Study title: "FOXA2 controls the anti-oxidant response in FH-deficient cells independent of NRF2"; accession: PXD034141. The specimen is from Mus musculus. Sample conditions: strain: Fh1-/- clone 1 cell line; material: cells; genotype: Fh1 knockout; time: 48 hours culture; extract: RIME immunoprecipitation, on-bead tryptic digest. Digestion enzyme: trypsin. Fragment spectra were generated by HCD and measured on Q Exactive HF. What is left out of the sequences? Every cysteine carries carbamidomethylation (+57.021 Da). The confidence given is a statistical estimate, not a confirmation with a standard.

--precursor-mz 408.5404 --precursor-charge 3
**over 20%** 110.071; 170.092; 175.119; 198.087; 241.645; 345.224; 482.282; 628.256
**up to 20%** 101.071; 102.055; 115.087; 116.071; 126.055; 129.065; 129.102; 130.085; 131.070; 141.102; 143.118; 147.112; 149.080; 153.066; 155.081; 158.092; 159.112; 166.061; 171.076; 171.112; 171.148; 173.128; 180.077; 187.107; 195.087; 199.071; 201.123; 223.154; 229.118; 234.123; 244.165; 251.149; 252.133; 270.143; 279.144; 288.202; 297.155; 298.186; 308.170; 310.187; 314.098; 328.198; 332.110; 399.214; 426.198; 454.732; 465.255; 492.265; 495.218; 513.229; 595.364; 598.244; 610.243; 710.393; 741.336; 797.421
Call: [-17.0265]-QSVESDIHGLR 0.99
Molecular formula: C51H82N16O19
Monoisotopic mass: 1222.5942 Da
Error: +4.2 ppm
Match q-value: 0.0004
Organism: Mus musculus
Order taken from the database: Q1-S2, V3-E4
Labelled peaks:
H immonium	110.071
y3+	345.224
y4+	482.282
y1+	175.119
y4++	241.645
int(IH)	251.149
E immonium	102.055
y1-NH3+	158.092
int(VE-CO)	201.123
int(GL-CO)	143.118
int(HG)	195.087
y2+	288.202
y7+	797.421
int(SV-CO)	159.112
y4-NH3+	465.255
int(VE)	229.118
y6+	710.393
y5+	595.364
a2+	171.076
b2+	199.071
int(GL)	171.112
int(ESD-H2O)	314.098
y5++	298.186
Q immonium	101.071
int(IHG)	308.170
y3-NH3+	328.198
a3+	270.143
int(IH-CO)	223.154
y7++	399.214
int(SV)	187.107
y8-H2O++	454.732
int(ESD)	332.110